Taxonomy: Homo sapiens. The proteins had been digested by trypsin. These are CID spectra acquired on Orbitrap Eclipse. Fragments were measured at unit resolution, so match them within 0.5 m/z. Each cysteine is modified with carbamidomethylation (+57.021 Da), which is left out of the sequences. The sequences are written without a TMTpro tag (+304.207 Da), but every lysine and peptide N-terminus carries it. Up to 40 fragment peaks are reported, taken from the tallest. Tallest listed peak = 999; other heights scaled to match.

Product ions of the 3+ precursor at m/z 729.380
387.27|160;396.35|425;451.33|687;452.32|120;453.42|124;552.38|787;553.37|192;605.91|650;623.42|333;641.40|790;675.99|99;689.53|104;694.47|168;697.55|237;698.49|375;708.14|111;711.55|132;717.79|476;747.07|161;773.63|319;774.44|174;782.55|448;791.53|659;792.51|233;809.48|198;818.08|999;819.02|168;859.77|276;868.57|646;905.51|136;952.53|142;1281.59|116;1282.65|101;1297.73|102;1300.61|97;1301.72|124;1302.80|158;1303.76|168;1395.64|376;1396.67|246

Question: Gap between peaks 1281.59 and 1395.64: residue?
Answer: Spacing 114.05 -> asparagine (N), residue mass 114.04.

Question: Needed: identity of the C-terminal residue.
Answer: The residue is lysine (K).

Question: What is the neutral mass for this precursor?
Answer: Neutral mass = 3 × (m/z − 1.00728) = 2185.118 Da.

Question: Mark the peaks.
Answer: 818.08 is b13^2+, 641.40 is b9^2+, 552.38 is y2, 451.33 is y1, 791.53 is y5, 605.91 is b8^2+, 868.57 is b14^2+, 782.55 is b12^2+, 396.35 is y5^2+, 1395.64 is b10, 698.49 is b10^2+, 623.42 is y3, 773.63 is b12-18^2+, 1396.67 is b10 M+1, 792.51 is y5 M+1, 694.47 is y4, 747.07 is b11^2+, 952.53 is b6, 905.51 is y6, 453.42 is y6^2+, 452.32 is y1 M+1, 1281.59 is b9, 689.53 is b10-18^2+, 1282.65 is b9 M+1

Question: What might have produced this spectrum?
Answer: SSWASEEEANPAATK - 0.99

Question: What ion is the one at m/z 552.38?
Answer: For m/z 552.38, the assignment is y2: the last 2 residues (TK), charge 1+.

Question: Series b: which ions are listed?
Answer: b6, b8, b9, b10, b11, b12, b13 and b14.

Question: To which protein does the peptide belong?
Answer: Huntingtin (HTT, P42858), residues 1107 to 1121.